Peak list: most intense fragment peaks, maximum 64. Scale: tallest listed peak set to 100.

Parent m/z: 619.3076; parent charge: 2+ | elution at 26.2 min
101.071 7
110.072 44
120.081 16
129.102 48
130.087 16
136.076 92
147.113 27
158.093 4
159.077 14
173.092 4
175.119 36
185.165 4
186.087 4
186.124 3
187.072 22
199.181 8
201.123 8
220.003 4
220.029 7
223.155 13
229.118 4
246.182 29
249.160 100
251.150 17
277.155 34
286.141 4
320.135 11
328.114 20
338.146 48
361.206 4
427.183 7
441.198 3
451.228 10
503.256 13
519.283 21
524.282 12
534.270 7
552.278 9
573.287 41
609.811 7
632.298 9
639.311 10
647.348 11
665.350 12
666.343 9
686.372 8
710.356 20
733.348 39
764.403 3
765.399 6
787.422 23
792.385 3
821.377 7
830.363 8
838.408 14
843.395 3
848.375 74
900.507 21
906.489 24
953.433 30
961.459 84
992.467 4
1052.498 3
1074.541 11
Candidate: YLLDTEQAER
Certainty: 0.50
Close rivals: YLIDTEQAER (confidence 0.50)
Leucine and isoleucine cannot be told apart here.
Precursor neutral mass: 1236.601 Da
Assignments for the first candidate:
175.12 → y1
503.26 → y4
632.30 → y5
733.35 → y6
848.38 → y7
961.46 → y8
1074.54 → y9
277.16 → b2
158.09 → y1-NH3
830.36 → y7-H2O
249.16 → a2
201.12 → int. LD-CO
229.12 → int. LD
101.07 → Q immonium
136.08 → Y immonium
Another precursor seems to contribute: AEHLTLPDDVK (2+), giving y1 147.11, y2 246.18, b3 338.15, y3 361.21, b4 451.23, b5 552.28, y5 573.29, y6 686.37, y7 787.42, y8 900.51, b9 992.47

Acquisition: Enzymatic digestion was performed using trypsin. Instrument for these spectra: Q Exactive.